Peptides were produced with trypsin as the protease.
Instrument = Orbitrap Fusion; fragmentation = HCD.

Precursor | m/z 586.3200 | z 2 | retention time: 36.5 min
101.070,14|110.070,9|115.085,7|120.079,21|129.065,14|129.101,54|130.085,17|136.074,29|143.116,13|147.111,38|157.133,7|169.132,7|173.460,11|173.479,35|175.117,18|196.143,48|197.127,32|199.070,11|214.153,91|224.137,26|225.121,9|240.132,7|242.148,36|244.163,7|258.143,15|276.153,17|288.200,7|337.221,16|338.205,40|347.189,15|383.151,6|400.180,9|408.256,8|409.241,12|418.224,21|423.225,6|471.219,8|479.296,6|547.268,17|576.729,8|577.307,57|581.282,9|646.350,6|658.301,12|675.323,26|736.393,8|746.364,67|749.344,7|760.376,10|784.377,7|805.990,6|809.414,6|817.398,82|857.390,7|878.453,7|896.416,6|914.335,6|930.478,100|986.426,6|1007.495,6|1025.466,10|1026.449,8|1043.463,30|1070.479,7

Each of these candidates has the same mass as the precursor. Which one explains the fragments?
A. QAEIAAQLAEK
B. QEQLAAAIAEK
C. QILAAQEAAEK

Answer: C
Ion types: b and y; matched: 3 for A, 3 for B and 10 for C.

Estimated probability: 99%
Peaks accounted for: a1 (101.070), y1-H2O (129.101), y1-NH3 (130.085), y1 (147.111), a2 (214.153), b2-H2O (224.137), b2-NH3 (225.121), b2 (242.148), y2-H2O (258.143), y2 (276.153), b3-H2O (337.221), b3-NH3 (338.205), y3 (347.189), int. AAQE (400.180), b4-H2O (408.256), b4-NH3 (409.241), y4 (418.224), b5-H2O (479.296), y5 (547.268), precursor-H2O++ (577.307), y6-NH3 (658.301), y6 (675.323), b7-H2O (736.393), y7 (746.364), y8 (817.398), y9 (930.478), b10-H2O (1007.495)